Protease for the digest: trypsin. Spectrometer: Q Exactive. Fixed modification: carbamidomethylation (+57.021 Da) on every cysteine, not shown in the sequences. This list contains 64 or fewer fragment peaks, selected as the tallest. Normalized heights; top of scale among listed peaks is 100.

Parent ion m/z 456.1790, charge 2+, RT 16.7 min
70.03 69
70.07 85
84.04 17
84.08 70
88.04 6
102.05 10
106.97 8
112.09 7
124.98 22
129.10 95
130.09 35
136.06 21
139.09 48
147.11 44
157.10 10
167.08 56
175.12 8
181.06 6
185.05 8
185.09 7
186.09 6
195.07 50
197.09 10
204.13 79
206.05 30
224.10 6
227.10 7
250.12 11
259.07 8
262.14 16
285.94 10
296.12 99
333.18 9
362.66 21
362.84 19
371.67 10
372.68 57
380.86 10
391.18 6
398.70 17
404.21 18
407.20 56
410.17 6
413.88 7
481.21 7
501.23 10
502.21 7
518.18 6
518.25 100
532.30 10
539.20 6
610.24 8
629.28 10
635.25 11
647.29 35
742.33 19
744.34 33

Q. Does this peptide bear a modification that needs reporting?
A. Yes, it is modified: phosphorylation on S1.

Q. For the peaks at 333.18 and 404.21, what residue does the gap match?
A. Taking the difference yields 71.03, in agreement with alanine (A), residue mass 71.04.

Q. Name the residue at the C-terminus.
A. K (lysine).

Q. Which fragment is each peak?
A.
- 70.07: imm. P
- 84.04: imm. E-H2O
- 84.08: imm. K-NH3
- 102.05: imm. E
- 129.10: y1-H2O
- 130.09: y1-NH3
- 147.11: y1
- 167.08: b2-H3PO4
- 186.09: internal NA
- 204.13: y2
- 227.10: internal PE
- 296.12: b3-H3PO4
- 333.18: y3
- 372.68: y7++
- 404.21: y4
- 410.17: b4-H3PO4
- 481.21: b5-H3PO4
- 501.23: y5-NH3
- 518.25: y5
- 610.24: b6-H3PO4
- 629.28: y6-H2O
- 647.29: y6
- 744.34: y7

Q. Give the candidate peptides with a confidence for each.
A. {"S[Phospho]PENAEGK": "99%"}

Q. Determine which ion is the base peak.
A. The peak at m/z 518.25 belongs to y5, i.e. the last 5 residues (NAEGK), charge 1+.

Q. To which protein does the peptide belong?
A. High mobility group nucleosome-binding domain-containing protein 3 (Hmgn3, Q66H40, Rattus norvegicus), residues 6 to 13.

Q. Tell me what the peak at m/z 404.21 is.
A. m/z 404.21 is assigned as y4, that is, the last 4 residues (AEGK), charge 1+.